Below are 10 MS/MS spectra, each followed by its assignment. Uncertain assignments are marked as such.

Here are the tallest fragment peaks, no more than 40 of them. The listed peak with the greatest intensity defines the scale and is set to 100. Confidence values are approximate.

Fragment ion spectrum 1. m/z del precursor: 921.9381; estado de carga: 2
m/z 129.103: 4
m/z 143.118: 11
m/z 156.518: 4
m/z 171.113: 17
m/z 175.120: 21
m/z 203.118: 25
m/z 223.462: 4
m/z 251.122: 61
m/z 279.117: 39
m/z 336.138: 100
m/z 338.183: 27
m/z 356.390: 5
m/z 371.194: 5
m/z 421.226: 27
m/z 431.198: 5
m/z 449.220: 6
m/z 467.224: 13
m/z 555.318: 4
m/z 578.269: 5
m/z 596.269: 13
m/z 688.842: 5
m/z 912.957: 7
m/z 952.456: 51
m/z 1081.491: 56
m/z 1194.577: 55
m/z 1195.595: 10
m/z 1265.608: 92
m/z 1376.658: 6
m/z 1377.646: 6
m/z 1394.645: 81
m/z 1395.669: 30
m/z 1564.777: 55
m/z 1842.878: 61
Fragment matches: 175.120 (y1) | 338.183 (y2) | 467.224 (y3) | 596.269 (y4) | 952.456 (y7) | 1081.491 (y8) | 1194.577 (y9) | 1265.608 (y10) | 1394.645 (y11) | 1564.777 (y13) | 279.117 (b2) | 336.138 (b3) | 449.220 (b4) | 578.269 (b5) | 1376.658 (b12) | 688.842 (b12^2) | 1377.646 (y11-NH3) | 251.122 (a2) | 421.226 (a4) | 1842.878 (prec) | 143.118 (internal GI-CO) | 171.113 (internal GI) | 371.194 (internal GIEA) | 431.198 (internal MGIE)
Likeliest peptide: FMGIEALENNKEEYR
Confidence: almost certain, 99%
Alternatives: none

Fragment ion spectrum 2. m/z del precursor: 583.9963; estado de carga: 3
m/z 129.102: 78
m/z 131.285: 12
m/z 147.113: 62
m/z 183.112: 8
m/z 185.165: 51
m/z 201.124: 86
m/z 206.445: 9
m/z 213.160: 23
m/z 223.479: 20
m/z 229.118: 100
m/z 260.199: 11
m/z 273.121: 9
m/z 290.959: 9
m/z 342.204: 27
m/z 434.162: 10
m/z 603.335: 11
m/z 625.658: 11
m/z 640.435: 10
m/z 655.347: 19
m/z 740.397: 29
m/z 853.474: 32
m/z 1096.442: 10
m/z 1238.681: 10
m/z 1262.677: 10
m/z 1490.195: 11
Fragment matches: 147.113 (y1) | 260.199 (y2) | 603.335 (y5) | 740.397 (y6) | 853.474 (y7) | 1238.681 (y11) | 655.347 (y12^2) | 229.118 (b2) | 342.204 (b3) | 1262.677 (b12) | 129.102 (y1-H2O) | 201.124 (a2) | 185.165 (internal IV-CO) | 213.160 (internal IV) | 273.121 (internal TNG)
Likeliest peptide: LDIVATNGLIHDDILK
Confidence: almost certain, 99%
Alternatives: none

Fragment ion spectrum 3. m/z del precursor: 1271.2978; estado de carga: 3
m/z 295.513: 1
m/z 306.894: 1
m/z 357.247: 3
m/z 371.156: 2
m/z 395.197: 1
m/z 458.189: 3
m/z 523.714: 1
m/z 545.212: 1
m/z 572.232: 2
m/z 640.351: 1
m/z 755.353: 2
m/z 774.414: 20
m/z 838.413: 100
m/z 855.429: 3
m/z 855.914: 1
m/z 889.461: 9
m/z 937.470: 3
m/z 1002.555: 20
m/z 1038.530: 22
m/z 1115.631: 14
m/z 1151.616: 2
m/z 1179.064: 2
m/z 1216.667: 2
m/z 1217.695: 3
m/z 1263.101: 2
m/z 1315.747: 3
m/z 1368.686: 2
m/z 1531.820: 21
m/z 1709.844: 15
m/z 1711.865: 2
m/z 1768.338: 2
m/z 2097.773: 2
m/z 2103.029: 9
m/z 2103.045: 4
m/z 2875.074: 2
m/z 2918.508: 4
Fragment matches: 395.197 (y3) | 838.413 (y7) | 1038.530 (y9) | 1151.616 (y10) | 1709.844 (y16) | 855.429 (y16^2) | 889.461 (b9) | 1002.555 (b10) | 1115.631 (b11) | 1216.667 (b12) | 1315.747 (b13) | 1531.820 (b15) | 2103.045 (b21) | 774.414 (y7-CH4SO) | 458.189 (b5-H2O) | 371.156 (internal DPSA) | 572.232 (internal PSADSN)
Likeliest peptide: ASTTDVSKVILTVTDPSADSNPGSTDTITVPAFQM(+15.99)TK
Confidence: highly likely, 90%
Alternatives: none

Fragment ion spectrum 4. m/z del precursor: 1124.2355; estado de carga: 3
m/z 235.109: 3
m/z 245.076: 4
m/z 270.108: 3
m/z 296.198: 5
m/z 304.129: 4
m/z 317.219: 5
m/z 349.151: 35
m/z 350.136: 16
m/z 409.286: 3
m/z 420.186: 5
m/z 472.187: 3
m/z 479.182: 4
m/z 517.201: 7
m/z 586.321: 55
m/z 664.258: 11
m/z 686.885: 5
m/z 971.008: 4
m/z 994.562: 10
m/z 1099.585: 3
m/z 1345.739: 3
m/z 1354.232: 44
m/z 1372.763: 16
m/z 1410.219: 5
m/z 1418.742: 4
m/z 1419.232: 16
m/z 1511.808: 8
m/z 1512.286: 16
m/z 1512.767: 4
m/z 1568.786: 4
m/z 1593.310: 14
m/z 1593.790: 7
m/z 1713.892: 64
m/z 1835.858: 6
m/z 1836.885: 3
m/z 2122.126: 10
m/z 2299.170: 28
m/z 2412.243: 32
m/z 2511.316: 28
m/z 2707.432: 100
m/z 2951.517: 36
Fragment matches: 317.219 (y3) | 586.321 (y6) | 1372.763 (y12) | 686.885 (y12^2) | 1713.892 (y15) | 971.008 (y17^2) | 2299.170 (y20) | 2412.243 (y21) | 2511.316 (y22) | 2707.432 (y24) | 1354.232 (y24^2) | 1418.742 (y25^2) | 2951.517 (y26) | 1593.310 (y28^2) | 349.151 (b3) | 420.186 (b4) | 664.258 (b6) | 1410.219 (y25-NH3^2) | 517.201 (b5-H2O) | 235.109 (internal YA) | 245.076 (internal DE) | 270.108 (internal PGD) | 296.198 (internal PVV) | 350.136 (internal YAD)
Likeliest peptide: GQYADEPVVLTEQNIPEDLRQNFKPGDAVK
Confidence: highly likely, 90%
Alternatives: none

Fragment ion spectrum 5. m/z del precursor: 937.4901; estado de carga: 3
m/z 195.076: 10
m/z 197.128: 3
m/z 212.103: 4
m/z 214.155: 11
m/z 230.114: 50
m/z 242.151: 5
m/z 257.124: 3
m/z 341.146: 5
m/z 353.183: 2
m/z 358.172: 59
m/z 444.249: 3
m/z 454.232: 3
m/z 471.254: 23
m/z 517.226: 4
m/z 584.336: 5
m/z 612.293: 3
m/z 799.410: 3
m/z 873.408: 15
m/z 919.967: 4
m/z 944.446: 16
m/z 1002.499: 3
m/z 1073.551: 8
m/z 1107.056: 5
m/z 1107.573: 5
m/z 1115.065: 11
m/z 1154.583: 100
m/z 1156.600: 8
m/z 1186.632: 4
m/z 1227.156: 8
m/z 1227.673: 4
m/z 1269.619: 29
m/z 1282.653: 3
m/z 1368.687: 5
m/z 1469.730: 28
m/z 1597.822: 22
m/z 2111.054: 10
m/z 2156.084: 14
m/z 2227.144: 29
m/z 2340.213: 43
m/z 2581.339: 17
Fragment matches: 873.408 (y7) | 944.446 (y8) | 1154.583 (y10) | 1269.619 (y11) | 1368.687 (y12) | 1469.730 (y13) | 1597.822 (y14) | 799.410 (y14^2) | 2156.084 (y20) | 2227.144 (y21) | 2340.213 (y22) | 1227.156 (y23^2) | 2581.339 (y24) | 230.114 (b2) | 358.172 (b3) | 471.254 (b4) | 584.336 (b5) | 1282.653 (y24-NH3^2) | 212.103 (b2-H2O) | 341.146 (b3-NH3) | 454.232 (b4-NH3) | 214.155 (internal QI-CO) | 242.151 (internal QI) | 257.124 (internal QQ)
Likeliest peptide: TQQIIASETGAIKTVDPLAGSYYVER
Confidence: highly likely, 90%
Alternatives: none

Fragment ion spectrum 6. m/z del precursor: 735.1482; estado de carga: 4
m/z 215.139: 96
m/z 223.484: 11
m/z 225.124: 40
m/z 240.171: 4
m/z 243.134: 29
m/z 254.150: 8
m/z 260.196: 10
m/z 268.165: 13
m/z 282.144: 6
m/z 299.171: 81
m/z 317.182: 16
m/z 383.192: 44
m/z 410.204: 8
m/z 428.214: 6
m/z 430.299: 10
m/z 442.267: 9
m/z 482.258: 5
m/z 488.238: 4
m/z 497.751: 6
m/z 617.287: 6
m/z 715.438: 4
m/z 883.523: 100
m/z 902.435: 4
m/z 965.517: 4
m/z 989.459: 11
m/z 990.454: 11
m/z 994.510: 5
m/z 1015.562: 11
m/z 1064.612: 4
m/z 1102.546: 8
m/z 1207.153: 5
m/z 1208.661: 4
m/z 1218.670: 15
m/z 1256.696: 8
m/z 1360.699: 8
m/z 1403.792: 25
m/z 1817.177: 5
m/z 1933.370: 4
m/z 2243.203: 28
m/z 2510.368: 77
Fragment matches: 260.196 (y2) | 430.299 (y4) | 883.523 (y8) | 442.267 (y8^2) | 1218.670 (y11) | 1403.792 (y13) | 965.517 (y17^2) | 2243.203 (y20) | 1207.153 (y22^2) | 2510.368 (y23) | 243.134 (b2) | 428.214 (b4) | 225.124 (b2-H2O) | 282.144 (b3-H2O) | 410.204 (b4-H2O) | 215.139 (a2) | 268.165 (internal PGI) | 299.171 (internal LGQ) | 317.182 (internal KST) | 383.192 (internal PGID) | 482.258 (internal PGIDV)
Likeliest peptide: ELGQPGIDVVFEHIGKSTFPQEVGLLK
Confidence: highly likely, 90%
Alternatives: none

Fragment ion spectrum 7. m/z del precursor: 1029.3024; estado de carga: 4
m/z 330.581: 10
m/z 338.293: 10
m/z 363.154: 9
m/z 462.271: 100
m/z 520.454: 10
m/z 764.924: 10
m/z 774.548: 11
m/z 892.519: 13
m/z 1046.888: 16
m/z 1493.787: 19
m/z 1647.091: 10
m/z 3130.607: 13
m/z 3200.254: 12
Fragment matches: 462.271 (y4) | 892.519 (y8) | 764.924 (y14^2) | 1493.787 (b13)
Likeliest peptide: ESVYIRPLTFVGMHGIDLNVTKDSPTHTIIVAFPFAK
Confidence: about even, 60%
Alternatives: none

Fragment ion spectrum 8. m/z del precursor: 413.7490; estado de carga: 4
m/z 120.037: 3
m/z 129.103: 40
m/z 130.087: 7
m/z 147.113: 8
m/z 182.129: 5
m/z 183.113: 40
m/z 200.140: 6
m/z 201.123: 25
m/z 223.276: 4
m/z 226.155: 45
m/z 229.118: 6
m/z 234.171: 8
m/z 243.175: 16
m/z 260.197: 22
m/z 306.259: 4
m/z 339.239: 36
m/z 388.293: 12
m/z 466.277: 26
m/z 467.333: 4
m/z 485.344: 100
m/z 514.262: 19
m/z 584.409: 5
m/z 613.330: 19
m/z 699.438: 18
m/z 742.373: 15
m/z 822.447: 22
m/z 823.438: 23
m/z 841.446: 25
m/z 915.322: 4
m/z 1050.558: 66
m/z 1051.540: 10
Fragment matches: 147.113 (y1) | 260.197 (y2) | 388.293 (y3) | 485.344 (y4) | 243.175 (y4^2) | 584.409 (y5) | 699.438 (y6) | 129.103 (y1-H2O) | 130.087 (y1-NH3) | 467.333 (y4-H2O) | 466.277 (b4-NH3) | 822.447 (b7-H2O) | 823.438 (b7-NH3) | 1050.558 (b9-H2O) | 1051.540 (b9-NH3) | 200.140 (a2) | 201.123 (internal DI-CO) | 226.155 (internal PK) | 229.118 (internal DI) | 339.239 (internal PKI) | 514.262 (internal RIED)
Likeliest peptide: QVVRIEDIDVPKIK
Confidence: highly likely, 90%
Alternatives: none

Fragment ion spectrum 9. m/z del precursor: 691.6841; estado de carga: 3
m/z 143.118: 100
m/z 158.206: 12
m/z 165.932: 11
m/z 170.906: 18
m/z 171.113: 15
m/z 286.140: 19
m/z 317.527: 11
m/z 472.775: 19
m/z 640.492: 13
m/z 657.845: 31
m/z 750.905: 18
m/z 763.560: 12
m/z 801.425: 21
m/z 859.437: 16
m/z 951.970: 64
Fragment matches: 472.775 (y7^2) | 657.845 (y11^2) | 750.905 (y13^2) | 801.425 (y14^2) | 951.970 (y17^2) | 171.113 (b2) | 286.140 (b3) | 143.118 (a2)
Likeliest peptide: AVDADTSVPASDKWDRIAR
Confidence: highly likely, 90%
Alternatives: none

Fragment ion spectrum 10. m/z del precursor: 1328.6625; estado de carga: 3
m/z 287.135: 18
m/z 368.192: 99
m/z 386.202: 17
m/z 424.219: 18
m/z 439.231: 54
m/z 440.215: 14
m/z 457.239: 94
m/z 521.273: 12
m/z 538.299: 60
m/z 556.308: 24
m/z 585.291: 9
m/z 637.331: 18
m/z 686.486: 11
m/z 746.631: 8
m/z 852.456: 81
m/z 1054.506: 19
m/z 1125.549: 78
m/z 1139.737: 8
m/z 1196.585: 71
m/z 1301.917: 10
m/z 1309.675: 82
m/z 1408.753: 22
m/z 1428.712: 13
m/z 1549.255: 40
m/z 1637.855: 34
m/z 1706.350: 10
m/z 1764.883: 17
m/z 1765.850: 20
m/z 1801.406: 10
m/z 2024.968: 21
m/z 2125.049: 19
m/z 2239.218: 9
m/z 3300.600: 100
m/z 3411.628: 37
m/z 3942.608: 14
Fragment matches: 424.219 (y3) | 637.331 (y6) | 852.456 (y8) | 1054.506 (y10) | 1125.549 (y11) | 1196.585 (y12) | 1309.675 (y13) | 1408.753 (y14) | 1637.855 (y17) | 3300.600 (y33) | 287.135 (b3) | 386.202 (b4) | 457.239 (b5) | 556.308 (b6) | 3411.628 (y34-NH3) | 368.192 (b4-H2O) | 439.231 (b5-H2O) | 440.215 (b5-NH3) | 538.299 (b6-H2O)
Likeliest peptide: NATVAVQGFGNAGQFASQLVEEQGATVIAASDSKGGVYNK
Confidence: highly likely, 90%
Alternatives: none

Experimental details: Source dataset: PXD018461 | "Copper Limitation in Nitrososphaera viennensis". Material from Nitrososphaera viennensis EN76 was analysed. Enzymatic digestion was performed using trypsin. Tandem mass spectra were obtained on Q Exactive Plus. Fragment m/z values are singly charged equivalents where a charge could be assigned, and as recorded otherwise.